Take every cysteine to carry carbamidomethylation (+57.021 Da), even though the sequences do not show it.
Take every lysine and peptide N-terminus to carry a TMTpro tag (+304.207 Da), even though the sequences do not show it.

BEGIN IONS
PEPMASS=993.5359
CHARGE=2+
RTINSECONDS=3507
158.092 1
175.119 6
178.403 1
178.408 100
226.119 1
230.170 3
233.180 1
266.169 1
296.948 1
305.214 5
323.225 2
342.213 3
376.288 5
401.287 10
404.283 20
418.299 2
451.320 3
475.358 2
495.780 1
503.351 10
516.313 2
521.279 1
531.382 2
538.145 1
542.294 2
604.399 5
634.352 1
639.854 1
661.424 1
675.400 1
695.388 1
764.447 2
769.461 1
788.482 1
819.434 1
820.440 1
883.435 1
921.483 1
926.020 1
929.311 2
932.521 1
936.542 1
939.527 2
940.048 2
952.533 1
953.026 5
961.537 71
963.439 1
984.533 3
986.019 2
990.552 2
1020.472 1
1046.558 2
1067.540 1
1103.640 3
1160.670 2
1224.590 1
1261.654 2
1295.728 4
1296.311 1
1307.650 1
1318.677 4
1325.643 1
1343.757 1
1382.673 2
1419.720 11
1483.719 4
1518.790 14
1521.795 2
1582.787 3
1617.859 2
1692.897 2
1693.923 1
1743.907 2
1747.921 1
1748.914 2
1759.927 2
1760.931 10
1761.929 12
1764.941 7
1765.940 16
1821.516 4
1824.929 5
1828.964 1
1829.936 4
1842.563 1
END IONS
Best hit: VVTGTNNLGYM[Oxidation]DLLR
Match probability: 0.99
Mods: oxidation on M11; Chemical formula: C80[13C]7H145N21[15N]2O27S; Calculated monoisotopic mass: 1985.0577 Da; Mass error: -0.2 ppm; Matched intensity: 45%; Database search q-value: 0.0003; Protein: Cullin-associated NEDD8-dissociated protein 1 (CAND1, Q86VP6); Protein positions: 763-777; Order not fixed by the main ion series: T5-N7, G9-M11
Matched peaks:
- y1-NH3, 158.092
- y1, 175.119
- tag ion, 305.214
- a1, 376.288
- y3, 401.287
- b1, 404.283
- a2, 475.358
- b2, 503.351
- y4, 516.313
- b3, 604.399
- b4, 661.424
- y7-CH4SO, 819.434
- y7, 883.435
- y8-CH4SO, 932.521
- precursor-CH4SO++, 961.537
- precursor-H2O++, 984.533
- b7, 990.552
- y9-CH4SO, 1046.558
- b8, 1103.640
- y11-CH4SO, 1261.654
- y11-H2O, 1307.650
- y12-CH4SO, 1318.677
- y11, 1325.643
- y12, 1382.673
- y13-CH4SO, 1419.720
- y13, 1483.719
- y14-CH4SO, 1518.790
- b12-CH4SO, 1521.795
- y14, 1582.787

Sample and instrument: The sample originates from Homo sapiens. Sample conditions: strain: HCT116; material: cell lysate; extract: soluble fraction after 48-58 °C heat gradient; multiplexed treatments: water control, O-acetyl-ADP-ribose, ADP-ribose, nicotinamide, NAD, AMP (1 mM each). Cleaved with trypsin. Which instrument and fragmentation? Orbitrap Fusion Lumos and HCD.